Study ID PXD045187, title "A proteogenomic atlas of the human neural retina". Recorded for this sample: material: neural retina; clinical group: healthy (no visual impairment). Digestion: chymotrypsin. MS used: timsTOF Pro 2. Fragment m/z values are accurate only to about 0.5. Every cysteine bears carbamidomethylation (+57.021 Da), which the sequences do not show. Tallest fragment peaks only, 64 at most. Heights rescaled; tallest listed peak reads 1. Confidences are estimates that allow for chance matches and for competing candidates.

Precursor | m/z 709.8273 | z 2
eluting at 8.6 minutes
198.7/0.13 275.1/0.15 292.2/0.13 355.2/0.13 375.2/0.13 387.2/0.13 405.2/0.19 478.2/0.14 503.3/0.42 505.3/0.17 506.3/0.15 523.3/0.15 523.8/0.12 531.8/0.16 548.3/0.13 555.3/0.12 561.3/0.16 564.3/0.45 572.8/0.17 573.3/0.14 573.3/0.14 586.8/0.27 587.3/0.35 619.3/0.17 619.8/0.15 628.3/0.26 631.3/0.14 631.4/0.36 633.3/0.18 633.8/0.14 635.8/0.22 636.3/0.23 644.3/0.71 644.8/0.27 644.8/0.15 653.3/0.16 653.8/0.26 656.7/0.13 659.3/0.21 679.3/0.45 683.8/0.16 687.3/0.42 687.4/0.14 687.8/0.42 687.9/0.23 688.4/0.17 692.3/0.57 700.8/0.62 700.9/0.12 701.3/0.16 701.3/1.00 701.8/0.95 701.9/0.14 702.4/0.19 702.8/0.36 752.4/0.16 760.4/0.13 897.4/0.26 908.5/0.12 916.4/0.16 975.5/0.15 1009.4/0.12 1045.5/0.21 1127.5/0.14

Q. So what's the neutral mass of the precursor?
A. Taking the proton mass 1.00728 off the m/z and then multiplying by 2 gives 1417.640 Da.

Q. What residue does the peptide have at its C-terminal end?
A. L/I = leucine or isoleucine.

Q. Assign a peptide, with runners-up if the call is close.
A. YQETHEKQQDL
Match confidence: 99%

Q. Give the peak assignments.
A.
- 275.1: b2-NH3
- 292.2: b2
- 375.2: y3
- 503.3: y4
- 505.3: b4-NH3
- 564.3: y9²⁺
- 628.3: y10²⁺
- 631.4: y5
- 644.3: b10²⁺
- 659.3: b5
- 700.8: parent-H2O²⁺
- 760.4: y6
- 897.4: y7
- 916.4: b7
- 1127.5: y9